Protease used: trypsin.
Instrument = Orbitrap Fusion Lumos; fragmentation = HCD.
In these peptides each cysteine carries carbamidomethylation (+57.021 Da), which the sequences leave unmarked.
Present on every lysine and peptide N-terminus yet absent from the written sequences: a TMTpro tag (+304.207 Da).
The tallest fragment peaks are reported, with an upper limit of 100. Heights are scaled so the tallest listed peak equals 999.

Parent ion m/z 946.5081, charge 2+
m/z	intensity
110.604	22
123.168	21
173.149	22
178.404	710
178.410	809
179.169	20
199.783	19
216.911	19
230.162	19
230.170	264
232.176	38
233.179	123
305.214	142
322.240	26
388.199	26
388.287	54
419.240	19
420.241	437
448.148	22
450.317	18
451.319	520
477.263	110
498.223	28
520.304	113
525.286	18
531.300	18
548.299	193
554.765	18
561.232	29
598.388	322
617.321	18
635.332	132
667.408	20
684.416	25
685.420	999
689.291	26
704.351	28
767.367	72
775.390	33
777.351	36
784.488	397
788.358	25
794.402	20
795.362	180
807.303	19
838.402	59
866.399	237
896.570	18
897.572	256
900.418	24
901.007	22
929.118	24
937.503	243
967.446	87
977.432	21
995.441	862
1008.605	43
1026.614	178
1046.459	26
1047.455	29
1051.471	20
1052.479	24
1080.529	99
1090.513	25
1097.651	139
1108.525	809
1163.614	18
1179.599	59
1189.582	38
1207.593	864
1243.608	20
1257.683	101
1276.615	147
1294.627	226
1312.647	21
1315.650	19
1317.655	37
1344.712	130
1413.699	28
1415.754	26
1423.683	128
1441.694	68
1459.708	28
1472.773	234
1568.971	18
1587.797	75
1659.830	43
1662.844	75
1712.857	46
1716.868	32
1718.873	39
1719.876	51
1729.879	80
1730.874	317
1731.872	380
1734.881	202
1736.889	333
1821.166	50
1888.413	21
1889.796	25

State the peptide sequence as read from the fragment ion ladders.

The precursor m/z of 946.5081 at charge 2+ translates to a neutral mass of 1891.002 Da.

y ions read from the C-terminal end; the starting point is water plus a proton (19.018):
y1 451.319: +432.301 = K(+304.21)
y2 598.388: +147.069 = F
y3 685.420: +87.032 = S
y4 784.488: +99.068 = V
y5 897.572: +113.084 = L/I
y6 1026.614: +129.042 = E
y7 1097.651: +71.037 = A
y8 1257.683: +160.032 = C(+57.02)
y9 1344.712: +87.029 = S
y10 1415.754: +71.042 = A
y11 1472.773: +57.019 = G
Last y ion to MH+: 419.24 = D with the terminal +304.21

b series, read from the N-terminus, beginning at a proton (1.007):
b1 420.241: +419.234 = D with the terminal +304.21
b2 477.263: +57.022 = G
b3 548.299: +71.036 = A
b4 635.332: +87.033 = S
b5 795.362: +160.030 = C(+57.02)
b6 866.399: +71.037 = A
b7 995.441: +129.042 = E
b8 1108.525: +113.084 = L/I
b9 1207.593: +99.068 = V
b10 1294.627: +87.034 = S
b11 1441.694: +147.067 = F
Subtract the last b ion from the whole peptide (MH+, less water): 432.30 = K(+304.21)

The peptide comes out as DGASCAELVSFK, calculated mass 1891.001 Da. Caveat: nothing in these steps tells L from I.

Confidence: very high, 99%
Ions assigned: 451.32 y1, 598.39 y2, 685.42 y3, 784.49 y4, 897.57 y5, 1026.61 y6, 1097.65 y7, 1257.68 y8, 1344.71 y9, 1415.75 y10, 1472.77 y11, 420.24 b1, 477.26 b2, 548.30 b3, 635.33 b4, 795.36 b5, 866.40 b6, 995.44 b7, 1108.53 b8, 1207.59 b9, 1294.63 b10, 1441.69 b11, 667.41 y3-H2O, 1008.61 y6-H2O, 617.32 b4-H2O, 777.35 b5-H2O, 977.43 b7-H2O, 1090.51 b8-H2O, 1189.58 b9-H2O, 1276.62 b10-H2O, 1423.68 b11-H2O, 520.30 a3, 767.37 a5, 838.40 a6, 967.45 a7, 1080.53 a8, 1179.60 a9, 1413.70 a11, 937.50 p-H2O++, 448.15 internal SCAE, 305.21 tag ion